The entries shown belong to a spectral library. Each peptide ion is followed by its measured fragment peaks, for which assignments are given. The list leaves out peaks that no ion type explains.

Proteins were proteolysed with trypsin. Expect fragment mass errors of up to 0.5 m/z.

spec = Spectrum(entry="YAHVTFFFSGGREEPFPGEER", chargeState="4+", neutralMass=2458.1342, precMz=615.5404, mzs=np.array([294.2,304.2,372.3,453.3,490.4,532.1,543.8,551.1,579.5,587.4,588.4,625.4,680.6,724.1,797.7,815.2,863.7,866.6,867.6,928.3,937.2,1013.7]), intensities=np.array([361,47,42,36,129,143,134,81,62,1000,190,87,297,617,155,831,229,129,48,88,580,37]), ion=["y5++","y2","b3","b4-H2O","y4","y14+++","b14+++","b9++","b10++","y5","y5 isotope","b16+++","y12++","y13++","y14++","b14++","b15++","b7","b7 isotope","b16-H2O++","b16++","b8"])
ID confidence: 99%